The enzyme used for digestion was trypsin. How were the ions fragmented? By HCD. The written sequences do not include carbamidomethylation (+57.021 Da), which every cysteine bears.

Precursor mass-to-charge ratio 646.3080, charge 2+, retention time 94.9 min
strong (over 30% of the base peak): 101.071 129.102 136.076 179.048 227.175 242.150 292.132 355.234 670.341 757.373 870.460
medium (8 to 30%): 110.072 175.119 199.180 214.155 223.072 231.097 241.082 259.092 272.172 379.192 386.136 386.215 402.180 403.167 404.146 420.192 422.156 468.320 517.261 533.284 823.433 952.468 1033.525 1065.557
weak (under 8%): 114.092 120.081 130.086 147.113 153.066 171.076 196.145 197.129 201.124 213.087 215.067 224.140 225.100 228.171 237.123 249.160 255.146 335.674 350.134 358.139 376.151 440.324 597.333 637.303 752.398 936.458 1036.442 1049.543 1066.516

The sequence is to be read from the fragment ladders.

Precursor (2+) at m/z 646.3080: neutral mass 1290.601 Da.

y ions, from the C-terminus, starting at water plus a proton (19.018):
y1 175.119: +156.101 = R
y2 272.172: +97.053 = P
y3 386.215: +114.043 = N
y4 533.284: +147.069 = F
y5 670.341: +137.057 = H
y6 757.373: +87.032 = S
y7 870.460: +113.087 = L/I
y8 1033.525: +163.065 = Y
Gap between the last y ion and the whole peptide (MH+): 258.08 = a mass that would fit E + E

The b series is read from the N-terminus and starts from a proton (1.007):
b2 259.092: +258.085 = a mass that would fit E + E
b3 422.156: +163.064 = Y

So far the sequence reads <gap 258.085>YLSHFNPR, with masses in place of the unread parts. L = Leu or Ile.

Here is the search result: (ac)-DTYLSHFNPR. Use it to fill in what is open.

Gap 258.085 -> (ac)-DT (258.085)
The whole peptide comes to 1290.599 Da, against 1290.601 measured.

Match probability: 0.99
Matched peaks: 175.12 is y1 +R, 272.17 is y2 +P, 386.22 is y3 +N, 533.28 is y4 +F, 670.34 is y5 +H, 335.67 is y5(2+), 757.37 is y6 +S, 379.19 is y6(2+), 870.46 is y7 +L, 1033.53 is y8 +Y, 517.26 is y8(2+), 259.09 is b2 +(ac)-DT, 422.16 is b3 +Y, 255.15 is y2-NH3, 241.08 is b2-H2O, 404.15 is b3-H2O, 231.10 is a2, 637.30 is p-H2O(2+), 110.07 is Imm-H, 120.08 is Imm-F, 136.08 is Imm-Y